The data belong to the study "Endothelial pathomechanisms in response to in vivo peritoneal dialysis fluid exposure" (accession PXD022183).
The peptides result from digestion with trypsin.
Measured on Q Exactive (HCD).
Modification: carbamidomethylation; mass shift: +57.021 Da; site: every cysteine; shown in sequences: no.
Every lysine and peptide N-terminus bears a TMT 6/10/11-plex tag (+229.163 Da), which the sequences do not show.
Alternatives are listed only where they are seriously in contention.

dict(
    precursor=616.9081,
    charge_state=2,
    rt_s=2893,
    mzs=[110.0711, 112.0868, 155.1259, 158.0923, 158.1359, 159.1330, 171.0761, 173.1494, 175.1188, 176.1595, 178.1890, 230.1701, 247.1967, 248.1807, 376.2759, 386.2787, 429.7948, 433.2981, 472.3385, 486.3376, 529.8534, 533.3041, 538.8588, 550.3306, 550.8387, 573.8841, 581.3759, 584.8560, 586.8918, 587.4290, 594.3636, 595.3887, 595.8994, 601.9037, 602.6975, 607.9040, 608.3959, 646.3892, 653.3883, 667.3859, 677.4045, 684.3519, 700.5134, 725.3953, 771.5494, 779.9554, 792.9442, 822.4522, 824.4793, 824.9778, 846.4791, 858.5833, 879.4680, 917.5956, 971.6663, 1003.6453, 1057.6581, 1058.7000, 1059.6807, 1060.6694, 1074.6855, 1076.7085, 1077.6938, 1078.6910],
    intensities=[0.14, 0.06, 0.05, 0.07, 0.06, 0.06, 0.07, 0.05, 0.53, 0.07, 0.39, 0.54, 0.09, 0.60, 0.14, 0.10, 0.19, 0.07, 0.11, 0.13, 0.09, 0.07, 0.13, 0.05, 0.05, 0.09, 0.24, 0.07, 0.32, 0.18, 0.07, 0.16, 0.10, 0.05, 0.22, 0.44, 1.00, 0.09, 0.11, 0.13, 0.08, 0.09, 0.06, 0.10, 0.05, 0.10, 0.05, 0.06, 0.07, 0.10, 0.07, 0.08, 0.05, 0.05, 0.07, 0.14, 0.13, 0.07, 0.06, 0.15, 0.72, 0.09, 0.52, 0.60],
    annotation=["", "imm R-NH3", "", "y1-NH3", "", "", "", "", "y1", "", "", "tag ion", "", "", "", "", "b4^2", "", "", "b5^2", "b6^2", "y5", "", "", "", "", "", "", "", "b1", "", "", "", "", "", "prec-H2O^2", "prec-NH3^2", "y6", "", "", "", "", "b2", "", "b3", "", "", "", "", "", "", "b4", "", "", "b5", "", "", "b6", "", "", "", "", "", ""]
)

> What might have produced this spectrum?
KIASLSR
Probability correct: 0.98

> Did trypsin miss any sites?
1 missed: after K1.

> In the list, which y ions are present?
y1, y5 and y6.

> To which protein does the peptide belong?
Enoyl-CoA hydratase domain-containing protein 3, mitochondrial (ECHDC3, Q96DC8), residues 239 to 245.

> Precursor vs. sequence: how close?
The theoretical m/z is 616.9082, which gives an error of -0.1 ppm.